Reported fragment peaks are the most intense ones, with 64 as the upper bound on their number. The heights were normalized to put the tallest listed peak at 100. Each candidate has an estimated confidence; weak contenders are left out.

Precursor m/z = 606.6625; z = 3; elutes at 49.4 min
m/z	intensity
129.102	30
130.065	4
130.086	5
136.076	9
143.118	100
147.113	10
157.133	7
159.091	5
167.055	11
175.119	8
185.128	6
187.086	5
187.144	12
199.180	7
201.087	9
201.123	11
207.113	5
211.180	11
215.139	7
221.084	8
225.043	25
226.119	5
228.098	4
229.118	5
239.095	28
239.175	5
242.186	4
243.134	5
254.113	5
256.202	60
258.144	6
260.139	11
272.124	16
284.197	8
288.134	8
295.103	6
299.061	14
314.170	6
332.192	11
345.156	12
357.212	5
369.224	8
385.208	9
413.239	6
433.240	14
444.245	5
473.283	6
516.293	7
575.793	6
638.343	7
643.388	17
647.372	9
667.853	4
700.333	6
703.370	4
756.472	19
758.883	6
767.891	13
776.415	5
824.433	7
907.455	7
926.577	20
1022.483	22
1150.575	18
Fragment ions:
147.113	y1+ +K
332.192	y3+ +GQ
433.240	y4+ +T
647.372	y6+ +TI
776.415	y7+ +E
907.455	y8+ +M
1022.483	y9+ +D
1150.575	y10+ +K
575.793	y10++
667.853	y12++ +AI
703.370	y13++ +A
767.891	y14++ +E
824.433	y15++ +L
284.197	b2+ +[+57.0215]-LL
413.239	b3+ +E
129.102	y1-H2O+
130.086	y1-NH3+
258.144	y2-NH3+
758.883	y14-H2O++
143.118	a1+
256.202	a2+
157.133	internal AI-CO
185.128	internal AI
187.144	internal TI-CO
201.087	internal EA
215.139	internal TI
242.186	internal IK
243.134	internal LE
254.113	internal EAA-H2O
272.124	internal EAA
314.170	internal LEA
357.212	internal IKD
385.208	internal LEAA
Call: [+57.0215]-LLEAAIKDMETITGQK
Match confidence: 0.85
Modified residues: carbamidomethylation on the N-terminus; Formula: C78H136N20O27S; Precursor mass error: +2.9 ppm; Source protein: Large ribosomal subunit protein uL5 (rplE, C7GCZ3); Protein positions: 49-64; Species: Roseburia intestinalis; Residues the ladder does not order: A5-I6, T11-I12, G14-Q15

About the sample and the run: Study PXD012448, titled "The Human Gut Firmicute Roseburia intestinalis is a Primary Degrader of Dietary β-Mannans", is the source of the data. organism=Roseburia intestinalis L1-82. The study asks how the gut Firmicute Roseburia intestinalis degrades dietary β-mannans. Cultures grown on YCFA with glucose or acetylated galactoglucomannan (AcGGM) as sole carbon source were compared by label-free proteomics of gel-fractionated proteins. Sample details: strain: L1-82; genome: PRJNA30005; medium: YCFA with 0.5% acetylated galactoglucomannan; time: mid-exponential phase. Proteins were digested with trypsin. Instrument used: Q Exactive. Fragmentation used: HCD.